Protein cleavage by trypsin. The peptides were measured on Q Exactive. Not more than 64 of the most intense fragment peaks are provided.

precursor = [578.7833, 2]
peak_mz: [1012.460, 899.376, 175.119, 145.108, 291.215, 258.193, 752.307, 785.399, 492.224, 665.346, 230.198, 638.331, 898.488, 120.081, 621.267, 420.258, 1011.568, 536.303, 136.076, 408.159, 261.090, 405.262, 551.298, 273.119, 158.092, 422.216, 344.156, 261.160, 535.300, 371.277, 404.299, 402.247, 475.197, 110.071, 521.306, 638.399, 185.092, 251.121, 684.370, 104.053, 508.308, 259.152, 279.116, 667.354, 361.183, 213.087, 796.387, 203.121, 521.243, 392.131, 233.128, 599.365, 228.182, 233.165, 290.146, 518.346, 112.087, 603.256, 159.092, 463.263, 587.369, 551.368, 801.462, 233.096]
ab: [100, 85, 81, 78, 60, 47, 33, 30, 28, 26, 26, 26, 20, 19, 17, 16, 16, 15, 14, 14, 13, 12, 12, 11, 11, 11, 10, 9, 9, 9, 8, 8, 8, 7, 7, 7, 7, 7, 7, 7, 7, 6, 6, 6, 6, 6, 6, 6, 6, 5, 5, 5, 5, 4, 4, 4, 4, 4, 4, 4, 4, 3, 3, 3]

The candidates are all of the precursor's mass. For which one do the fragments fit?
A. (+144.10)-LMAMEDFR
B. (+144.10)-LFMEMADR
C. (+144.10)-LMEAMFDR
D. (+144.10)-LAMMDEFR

B, which is (+144.10)-LFMEMADR. Matched b and y fragment ions: 3 for A, 12 for B, 4 for C and 3 for D.

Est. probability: 99%
Annotated peaks:
y1+ +R 175.119
y2+ +D 290.146
y3+ +A 361.183
y4+ +M 492.224
y5+ +E 621.267
y6+ +M 752.307
y7+ +F 899.376
b1+ +(+144.10)-L 258.193
b2+ +F 405.262
b3+ +M 536.303
b4+ +E 665.346
b5+ +M 796.387
y1-NH3+ 158.092
y2-NH3+ 273.119
y3-NH3+ 344.156
y4-NH3+ 475.197
y5-H2O+ 603.256
a1+ 230.198
a3+ 508.308
internal ME-CO 233.096
internal FM-CO 251.121
internal ME 261.090
internal FM 279.116
internal MEM 392.131
internal FME 408.159
immonium M 104.053
immonium R-NH3 112.087
immonium F 120.081
whole tag 145.108